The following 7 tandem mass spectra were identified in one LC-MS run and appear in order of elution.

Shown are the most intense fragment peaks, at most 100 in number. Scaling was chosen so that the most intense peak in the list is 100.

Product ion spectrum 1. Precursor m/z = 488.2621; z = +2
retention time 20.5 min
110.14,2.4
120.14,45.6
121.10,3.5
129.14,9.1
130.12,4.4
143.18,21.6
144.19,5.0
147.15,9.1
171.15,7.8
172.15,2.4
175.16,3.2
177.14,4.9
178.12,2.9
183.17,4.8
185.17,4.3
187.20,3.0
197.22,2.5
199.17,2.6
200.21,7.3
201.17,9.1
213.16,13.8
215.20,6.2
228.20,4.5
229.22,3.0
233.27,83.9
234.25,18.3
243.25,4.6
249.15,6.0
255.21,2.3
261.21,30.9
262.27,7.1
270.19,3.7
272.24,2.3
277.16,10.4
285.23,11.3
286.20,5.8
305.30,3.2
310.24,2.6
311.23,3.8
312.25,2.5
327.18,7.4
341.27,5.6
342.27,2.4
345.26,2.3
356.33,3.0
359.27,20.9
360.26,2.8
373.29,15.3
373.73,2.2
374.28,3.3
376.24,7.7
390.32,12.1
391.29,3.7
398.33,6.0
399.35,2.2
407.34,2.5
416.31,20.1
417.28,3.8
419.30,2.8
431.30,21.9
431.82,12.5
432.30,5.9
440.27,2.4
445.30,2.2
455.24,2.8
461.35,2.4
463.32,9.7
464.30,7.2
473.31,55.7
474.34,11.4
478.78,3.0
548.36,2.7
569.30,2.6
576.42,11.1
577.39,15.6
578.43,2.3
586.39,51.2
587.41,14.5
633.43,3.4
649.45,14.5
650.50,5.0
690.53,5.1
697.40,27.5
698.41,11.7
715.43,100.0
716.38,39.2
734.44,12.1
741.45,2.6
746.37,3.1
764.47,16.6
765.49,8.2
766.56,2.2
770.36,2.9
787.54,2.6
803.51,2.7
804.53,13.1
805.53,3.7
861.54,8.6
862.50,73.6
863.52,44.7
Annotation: 147.15 is y1 +K | 359.27 is y3 +PD | 416.31 is y4 +G | 473.31 is y5 +G | 586.39 is y6 +I | 715.43 is y7 +E | 862.50 is y8 +F | 431.82 is y8++ | 261.21 is b2 +IF | 390.32 is b3 +E | 129.14 is y1-H2O | 341.27 is y3-H2O | 398.33 is y4-H2O | 697.40 is y7-H2O | 243.25 is b2-H2O | 233.27 is a2 | 120.14 is immonium F | 360.26 is y3 M+1 | 391.29 is b3 M+1 | 399.35 is y4-H2O M+1 | 417.28 is y4 M+1 | 474.34 is y5 M+1 | 587.41 is y6 M+1 | 716.38 is y7 M+1 | 863.52 is y8 M+1
Matches:
- IFEIGGPDK - 99%
Chemical formula: C45H70N10O14
Source protein: NAD-dependent epimerase/dehydratase (Nmar_0977, A9A3E1)
Observed mass: 974.510 Da

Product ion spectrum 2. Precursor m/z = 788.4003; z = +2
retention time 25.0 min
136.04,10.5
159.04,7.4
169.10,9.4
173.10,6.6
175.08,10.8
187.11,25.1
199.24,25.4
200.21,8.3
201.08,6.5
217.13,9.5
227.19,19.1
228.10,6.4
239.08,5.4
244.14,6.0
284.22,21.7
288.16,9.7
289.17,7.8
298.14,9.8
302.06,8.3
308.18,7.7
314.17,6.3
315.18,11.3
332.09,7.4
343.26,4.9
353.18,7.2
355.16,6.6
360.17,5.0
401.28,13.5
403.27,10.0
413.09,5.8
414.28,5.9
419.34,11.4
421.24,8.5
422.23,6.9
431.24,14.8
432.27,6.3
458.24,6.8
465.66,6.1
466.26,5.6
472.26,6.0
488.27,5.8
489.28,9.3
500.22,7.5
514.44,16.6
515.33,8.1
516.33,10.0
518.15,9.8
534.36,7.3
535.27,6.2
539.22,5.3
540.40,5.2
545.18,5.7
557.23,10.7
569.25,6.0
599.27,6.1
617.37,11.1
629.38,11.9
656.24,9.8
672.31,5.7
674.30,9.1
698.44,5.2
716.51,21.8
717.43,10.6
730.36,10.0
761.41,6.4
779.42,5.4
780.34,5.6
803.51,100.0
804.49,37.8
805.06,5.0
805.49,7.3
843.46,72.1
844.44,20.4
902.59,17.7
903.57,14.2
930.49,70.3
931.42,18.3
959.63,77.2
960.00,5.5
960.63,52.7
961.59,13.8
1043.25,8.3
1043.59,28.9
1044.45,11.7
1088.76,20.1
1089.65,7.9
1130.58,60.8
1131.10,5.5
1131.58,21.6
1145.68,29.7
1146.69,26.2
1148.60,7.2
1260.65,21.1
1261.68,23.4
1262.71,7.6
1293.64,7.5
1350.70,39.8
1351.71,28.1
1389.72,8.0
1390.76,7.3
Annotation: 175.08 is y1 +R | 401.28 is y3 +II | 514.44 is y4 +L | 629.38 is y5 +D | 716.51 is y6 +S | 803.51 is y7 +S | 902.59 is y8 +V | 959.63 is y9 +G | 1088.76 is y10 +E | 1145.68 is y11 +G | 1260.65 is y12 +D | 1389.72 is y13 +E | 187.11 is b2 +VS | 431.24 is b4 +ED | 488.27 is b5 +G | 617.37 is b6 +E | 674.30 is b7 +G | 698.44 is y6-H2O | 169.10 is b2-H2O | 298.14 is b3-H2O | 599.27 is b6-H2O | 656.24 is b7-H2O | 403.27 is a4 | 288.16 is a3 or y2 | 779.42 is precursor-H2O++ | 717.43 is y6 M+1 | 804.49 is y7 M+1 | 1089.65 is y10 M+1 | 1146.69 is y11 M+1 | 1390.76 is y13 M+1
Matches:
- VSEDGEGVSSDLIIR - 99%
Chemical formula: C65H110N18O27
Source protein: Peptidase S8 and S53 subtilisin kexin sedolisin (Nmar_0393, A9A590)
Observed mass: 1574.786 Da

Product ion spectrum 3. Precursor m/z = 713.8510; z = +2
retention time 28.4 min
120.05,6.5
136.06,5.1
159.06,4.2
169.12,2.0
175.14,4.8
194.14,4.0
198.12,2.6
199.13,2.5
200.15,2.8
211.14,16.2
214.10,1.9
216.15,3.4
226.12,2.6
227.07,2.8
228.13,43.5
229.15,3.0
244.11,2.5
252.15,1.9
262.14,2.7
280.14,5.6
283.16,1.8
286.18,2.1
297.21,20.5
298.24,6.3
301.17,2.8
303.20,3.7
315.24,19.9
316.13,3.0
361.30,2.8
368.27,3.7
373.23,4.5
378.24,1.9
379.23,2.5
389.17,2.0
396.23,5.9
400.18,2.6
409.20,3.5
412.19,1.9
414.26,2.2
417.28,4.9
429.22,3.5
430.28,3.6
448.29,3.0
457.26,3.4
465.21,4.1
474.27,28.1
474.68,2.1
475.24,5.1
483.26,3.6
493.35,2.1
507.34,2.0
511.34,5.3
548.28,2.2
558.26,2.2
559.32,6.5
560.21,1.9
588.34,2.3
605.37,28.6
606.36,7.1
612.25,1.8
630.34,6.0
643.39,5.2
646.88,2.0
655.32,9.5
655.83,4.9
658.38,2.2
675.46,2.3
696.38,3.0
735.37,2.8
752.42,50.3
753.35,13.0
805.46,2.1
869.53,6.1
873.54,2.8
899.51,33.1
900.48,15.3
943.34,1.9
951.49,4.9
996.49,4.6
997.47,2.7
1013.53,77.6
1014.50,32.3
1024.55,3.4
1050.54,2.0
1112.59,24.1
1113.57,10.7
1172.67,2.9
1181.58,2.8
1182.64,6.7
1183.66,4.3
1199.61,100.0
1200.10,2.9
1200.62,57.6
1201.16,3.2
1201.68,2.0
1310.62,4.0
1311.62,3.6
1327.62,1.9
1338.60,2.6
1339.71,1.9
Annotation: 175.14 is y1 +R | 303.20 is y2 +Q | 417.28 is y3 +N | 474.27 is y4 +G | 605.37 is y5 +M | 752.42 is y6 +F | 899.51 is y7 +F | 1013.53 is y8 +N | 1112.59 is y9 +V | 1199.61 is y10 +S | 228.13 is b2 +VQ | 315.24 is b3 +S | 414.26 is b4 +V | 675.46 is b6 +NF | 286.18 is y2-NH3 | 457.26 is y4-NH3 | 588.34 is y5-NH3 | 735.37 is y6-NH3 | 996.49 is y8-NH3 | 1181.58 is y10-H2O | 1182.64 is y10-NH3 | 1310.62 is y11-NH3 | 655.32 is y11-H2O++ | 211.14 is b2-NH3 | 297.21 is b3-H2O | 396.23 is b4-H2O | 511.34 is b5-NH3 | 658.38 is b6-NH3 | 805.46 is b7-NH3 | 200.15 is a2 | 120.05 is immonium F | 606.36 is y5 M+1 | 753.35 is y6 M+1 | 900.48 is y7 M+1 | 997.47 is y8-NH3 M+1 | 1014.50 is y8 M+1 | 1113.57 is y9 M+1 | 1183.66 is y10-NH3 M+1 | 1311.62 is y11-NH3 M+1
Matches:
- VQSVNFFMGNQR - 99%
Chemical formula: C62H95N19O18S
Source protein: Elongation factor 2 (fusA, A9A4F5)
Observed mass: 1425.687 Da

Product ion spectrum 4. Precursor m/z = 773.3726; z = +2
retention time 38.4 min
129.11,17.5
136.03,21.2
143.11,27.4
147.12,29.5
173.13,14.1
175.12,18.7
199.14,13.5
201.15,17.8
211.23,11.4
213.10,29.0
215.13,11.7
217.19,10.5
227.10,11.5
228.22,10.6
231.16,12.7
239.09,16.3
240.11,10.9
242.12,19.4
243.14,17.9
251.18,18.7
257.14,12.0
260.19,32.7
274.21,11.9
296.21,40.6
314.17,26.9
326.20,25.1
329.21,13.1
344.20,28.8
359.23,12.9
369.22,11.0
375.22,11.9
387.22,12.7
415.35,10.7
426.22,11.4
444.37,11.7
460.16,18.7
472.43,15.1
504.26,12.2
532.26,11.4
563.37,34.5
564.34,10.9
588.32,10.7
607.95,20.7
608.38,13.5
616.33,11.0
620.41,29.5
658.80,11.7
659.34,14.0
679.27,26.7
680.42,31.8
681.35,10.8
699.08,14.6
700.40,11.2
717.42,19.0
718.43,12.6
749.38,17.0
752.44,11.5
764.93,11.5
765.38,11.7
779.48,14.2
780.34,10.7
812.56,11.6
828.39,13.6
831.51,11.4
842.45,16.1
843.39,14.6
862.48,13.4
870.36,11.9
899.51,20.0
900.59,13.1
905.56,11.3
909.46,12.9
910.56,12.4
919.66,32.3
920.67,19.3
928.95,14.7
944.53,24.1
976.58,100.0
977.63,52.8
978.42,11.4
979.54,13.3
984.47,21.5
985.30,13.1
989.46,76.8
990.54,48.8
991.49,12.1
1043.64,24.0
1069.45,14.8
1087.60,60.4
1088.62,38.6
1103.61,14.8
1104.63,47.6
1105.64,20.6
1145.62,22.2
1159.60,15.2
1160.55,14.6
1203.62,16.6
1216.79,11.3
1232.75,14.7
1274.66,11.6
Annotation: 175.12 is y1 +R | 532.26 is y4 +NNE | 679.27 is y5 +F | 842.45 is y6 +Y | 989.46 is y7 +F | 1159.60 is y9 +GI | 1274.66 is y10 +D | 387.22 is b4 | 444.37 is b5 +G | 369.22 is b4-H2O | 426.22 is b5-H2O | 143.11 is a2 | 359.23 is a4 | 136.03 is immonium Y | 990.54 is y7 M+1
Matches:
- GITDGIFYFNNER - 90%
Chemical formula: C70H100N18O22
Source protein: DUF309 domain-containing protein (Nmar_0536, A9A219)
Observed mass: 1544.731 Da

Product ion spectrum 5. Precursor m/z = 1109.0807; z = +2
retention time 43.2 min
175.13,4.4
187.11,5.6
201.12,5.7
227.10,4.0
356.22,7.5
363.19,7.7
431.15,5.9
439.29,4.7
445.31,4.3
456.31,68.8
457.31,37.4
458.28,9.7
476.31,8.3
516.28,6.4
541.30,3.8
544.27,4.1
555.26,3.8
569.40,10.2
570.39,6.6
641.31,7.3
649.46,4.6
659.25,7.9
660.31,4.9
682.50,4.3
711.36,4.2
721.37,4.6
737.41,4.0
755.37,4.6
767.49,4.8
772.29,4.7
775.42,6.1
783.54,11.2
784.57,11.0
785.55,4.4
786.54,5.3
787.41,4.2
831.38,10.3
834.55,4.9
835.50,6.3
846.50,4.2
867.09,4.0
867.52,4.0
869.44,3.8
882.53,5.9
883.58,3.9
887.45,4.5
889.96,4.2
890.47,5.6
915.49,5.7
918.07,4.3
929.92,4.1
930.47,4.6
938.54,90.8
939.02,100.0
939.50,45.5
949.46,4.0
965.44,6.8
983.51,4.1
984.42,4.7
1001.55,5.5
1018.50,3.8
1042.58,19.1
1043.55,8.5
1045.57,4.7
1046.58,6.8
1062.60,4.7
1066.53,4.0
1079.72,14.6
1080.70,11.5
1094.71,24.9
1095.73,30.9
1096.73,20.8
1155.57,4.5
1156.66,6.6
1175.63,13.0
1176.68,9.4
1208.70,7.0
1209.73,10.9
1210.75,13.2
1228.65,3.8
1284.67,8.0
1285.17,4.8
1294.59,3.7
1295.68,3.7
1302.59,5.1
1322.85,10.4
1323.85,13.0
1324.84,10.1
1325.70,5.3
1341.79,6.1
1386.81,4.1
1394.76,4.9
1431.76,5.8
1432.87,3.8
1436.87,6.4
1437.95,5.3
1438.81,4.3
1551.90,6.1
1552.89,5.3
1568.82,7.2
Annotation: 363.19 is y3 +SEK | 476.31 is y4 +L | 831.38 is y7 +PEE | 1042.58 is y9 +PN | 1155.57 is y10 +L | 1302.59 is y11 +F | 1431.76 is y12 +E | 1568.82 is y13 +H | 938.54 is y16++ +PPL | 227.10 is b2 +LL | 439.29 is b4 +DP | 649.46 is b6 +PL | 786.54 is b7 +H | 915.49 is b8 +E | 1062.60 is b9 +F | 1175.63 is b10 +L | 1386.81 is b12 +PN | 569.40 is y10-H2O++ | 1284.67 is y11-H2O | 887.45 is a8 | 1043.55 is y9 M+1 | 1176.68 is b10 M+1 | 1432.87 is y12 M+1
Matches:
- LLDPPLHEFLPNPEELSEK - 99%
Chemical formula: C102H157N23O32
Source protein: pyruvate, phosphate dikinase (Nmar_0951, A9A2D6)
Observed mass: 2216.147 Da

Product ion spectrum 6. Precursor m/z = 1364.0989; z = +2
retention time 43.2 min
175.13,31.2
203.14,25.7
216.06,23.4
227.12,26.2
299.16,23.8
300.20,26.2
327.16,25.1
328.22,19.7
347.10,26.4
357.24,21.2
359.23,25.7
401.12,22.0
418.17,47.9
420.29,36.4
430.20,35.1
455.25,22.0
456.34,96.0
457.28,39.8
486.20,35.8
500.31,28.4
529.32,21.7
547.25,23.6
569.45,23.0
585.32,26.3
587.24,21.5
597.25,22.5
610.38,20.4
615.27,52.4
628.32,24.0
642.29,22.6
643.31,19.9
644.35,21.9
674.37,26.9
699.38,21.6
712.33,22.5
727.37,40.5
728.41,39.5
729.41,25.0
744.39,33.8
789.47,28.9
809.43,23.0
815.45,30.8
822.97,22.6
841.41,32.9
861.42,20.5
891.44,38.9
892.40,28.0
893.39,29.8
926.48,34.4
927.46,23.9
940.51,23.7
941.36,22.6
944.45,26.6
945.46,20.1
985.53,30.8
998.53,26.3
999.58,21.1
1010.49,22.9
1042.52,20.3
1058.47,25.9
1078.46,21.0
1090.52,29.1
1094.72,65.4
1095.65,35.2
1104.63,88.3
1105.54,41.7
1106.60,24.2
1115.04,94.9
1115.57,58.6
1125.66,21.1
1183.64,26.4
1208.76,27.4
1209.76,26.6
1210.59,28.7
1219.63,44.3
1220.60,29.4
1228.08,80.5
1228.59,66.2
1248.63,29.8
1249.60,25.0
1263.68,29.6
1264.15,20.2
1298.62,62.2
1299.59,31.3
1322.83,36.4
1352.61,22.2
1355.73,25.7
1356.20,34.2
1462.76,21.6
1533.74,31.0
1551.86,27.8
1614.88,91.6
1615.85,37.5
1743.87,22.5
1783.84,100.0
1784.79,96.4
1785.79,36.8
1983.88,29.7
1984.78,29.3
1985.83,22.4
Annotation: 420.29 is y3 +C(cam)IK | 809.43 is y6 +EEM | 940.51 is y7 +M | 1298.62 is y10 +TQE | 1783.84 is y14 | 1983.88 is y16 +AE | 216.06 is b2 +TN | 347.10 is b3 +M | 418.17 is b4 +A | 744.39 is b8 | 815.45 is b9 +A | 944.45 is b10 +E | 401.12 is b4-NH3 | 628.32 is b7-NH3 | 727.37 is b8-NH3 | 926.48 is b10-H2O | 1183.64 is b12-H2O | 945.46 is b10 M+1 | 1299.59 is y10 M+1 | 1784.79 is y14 M+1 | 1984.78 is y16 M+1
Matches:
- TNMALGGVAEPC(cam)EVTQEMEEMC(cam)IK - 90%
Chemical formula: C110H183N29O41S5
Source protein: Lysine biosynthesis enzyme LysX (Nmar_1295, A9A1L2)
Observed mass: 2726.183 Da

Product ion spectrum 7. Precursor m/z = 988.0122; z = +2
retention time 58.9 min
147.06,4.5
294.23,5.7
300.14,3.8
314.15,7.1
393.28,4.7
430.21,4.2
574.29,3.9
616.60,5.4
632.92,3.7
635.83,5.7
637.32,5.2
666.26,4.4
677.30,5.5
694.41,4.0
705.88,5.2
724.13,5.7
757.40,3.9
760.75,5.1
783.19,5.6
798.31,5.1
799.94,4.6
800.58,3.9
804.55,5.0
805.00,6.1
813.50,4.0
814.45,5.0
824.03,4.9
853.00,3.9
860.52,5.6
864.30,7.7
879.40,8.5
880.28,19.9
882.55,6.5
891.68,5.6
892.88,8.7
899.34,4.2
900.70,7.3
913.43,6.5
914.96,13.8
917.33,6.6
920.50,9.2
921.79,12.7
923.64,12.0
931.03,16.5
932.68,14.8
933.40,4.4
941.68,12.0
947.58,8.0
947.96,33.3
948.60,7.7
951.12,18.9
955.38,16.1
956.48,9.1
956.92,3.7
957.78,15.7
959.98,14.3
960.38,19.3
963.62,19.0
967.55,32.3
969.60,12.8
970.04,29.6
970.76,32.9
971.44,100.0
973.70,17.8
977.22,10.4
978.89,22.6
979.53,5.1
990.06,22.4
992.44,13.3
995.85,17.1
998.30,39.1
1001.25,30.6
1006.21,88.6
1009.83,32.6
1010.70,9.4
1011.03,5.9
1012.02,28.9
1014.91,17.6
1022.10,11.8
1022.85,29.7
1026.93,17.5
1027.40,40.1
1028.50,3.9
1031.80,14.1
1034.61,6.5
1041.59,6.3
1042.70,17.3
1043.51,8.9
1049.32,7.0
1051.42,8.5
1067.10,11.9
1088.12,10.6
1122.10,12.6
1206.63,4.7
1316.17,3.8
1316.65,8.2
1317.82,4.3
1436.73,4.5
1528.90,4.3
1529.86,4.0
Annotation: 147.06 is y1 +K | 294.23 is y2 +F | 393.28 is y3 +V | 947.58 is y9 | 1528.90 is y14 | 1042.70 is y10-H2O | 978.89 is precursor-H2O++ | 1043.51 is y10-H2O M+1 | 1529.86 is y14 M+1
Matches:
- FPDSPNEQLGLAIEAVFK - 90%
Chemical formula: C91H139N21O28
Source protein: pyruvate, phosphate dikinase (Nmar_0951, A9A2D6)
Observed mass: 1974.010 Da

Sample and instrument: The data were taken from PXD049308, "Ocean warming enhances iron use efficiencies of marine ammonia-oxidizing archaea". Biological source: Nitrosopumilus maritimus SCM1. The sample: strain: SCM1; material: whole cells; medium: trace metal clean medium with 1 mM ammonia. The digest was prepared with trypsin. What were the spectra measured on? Orbitrap Fusion. The fragment scans are low resolution (about ±0.5 m/z).